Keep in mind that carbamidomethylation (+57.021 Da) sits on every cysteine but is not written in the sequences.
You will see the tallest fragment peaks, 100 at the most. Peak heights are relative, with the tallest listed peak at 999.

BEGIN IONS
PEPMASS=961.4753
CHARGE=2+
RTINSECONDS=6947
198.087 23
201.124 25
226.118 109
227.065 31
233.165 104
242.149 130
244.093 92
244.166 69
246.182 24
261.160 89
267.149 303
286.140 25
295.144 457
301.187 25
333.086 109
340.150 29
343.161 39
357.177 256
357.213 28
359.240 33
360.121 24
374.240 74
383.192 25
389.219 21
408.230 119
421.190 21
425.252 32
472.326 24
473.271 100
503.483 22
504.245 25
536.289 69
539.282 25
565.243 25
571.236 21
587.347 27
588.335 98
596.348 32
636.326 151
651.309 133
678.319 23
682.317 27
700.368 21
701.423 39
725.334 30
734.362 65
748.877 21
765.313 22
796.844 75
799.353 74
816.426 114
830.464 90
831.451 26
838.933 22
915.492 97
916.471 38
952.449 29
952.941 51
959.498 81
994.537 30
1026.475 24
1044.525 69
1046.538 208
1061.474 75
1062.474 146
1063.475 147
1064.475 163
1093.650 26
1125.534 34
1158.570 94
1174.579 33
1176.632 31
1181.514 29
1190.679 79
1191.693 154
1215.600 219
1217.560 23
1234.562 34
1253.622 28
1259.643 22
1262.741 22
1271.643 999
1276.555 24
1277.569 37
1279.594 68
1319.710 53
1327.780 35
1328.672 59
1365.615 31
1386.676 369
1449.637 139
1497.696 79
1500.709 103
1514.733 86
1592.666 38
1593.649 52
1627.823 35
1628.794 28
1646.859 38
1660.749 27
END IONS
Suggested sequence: FFLQDPQSQ(+0.98)ELDVQVK (prob. 99%)
Modifications: deamidation on Q9
Chemical formula: C87H132N20O29
Monoisotopic mass: 1920.9469 Da
Error: -5.6 ppm
From protein: Extended synaptotagmin-1 (ESYT1, Q9BSJ8)
Position in protein: 531-546
Organism: Homo sapiens
Residues whose order the peaks leave open: V15-K16
Fragment annotation:
internal PQ 226.118
internal FL-CO 233.165
internal LQ 242.149
internal QD 244.093
y_2+ 246.182
internal FL 261.160
a_2+ 267.149
b_2+ 295.144
internal DVQ 343.161
internal LQD 357.177
y_3-NH3+ 357.213
y_3+ 374.240
internal FLQ 389.219
b_3+ 408.230
internal FLQD 504.245
b_4+ 536.289
internal PQSQ(+0.98)E 571.236
y_5+ 588.335
y_11++ 636.326
b_5+ 651.309
y_6+ 701.423
y_13-H2O++ 748.877
y_7+ 830.464
y_8+ 959.498
y_9+ 1046.538
y_10+ 1174.579
y_11-H2O+ 1253.622
y_11+ 1271.643
y_12+ 1386.676
b_12+ 1449.637
y_13-NH3+ 1497.696
y_13+ 1514.733
y_14+ 1627.823

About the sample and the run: The sample was taken from Homo sapiens. Conditions of this sample: run type: fraction series; material: cell lysate tryptic digest; method: 2D SCX-RP UHPLC-MS/MS, long gradients; fraction: SCX 20 mM salt step. The digest was prepared with trypsin. Precursor fragmentation: HCD.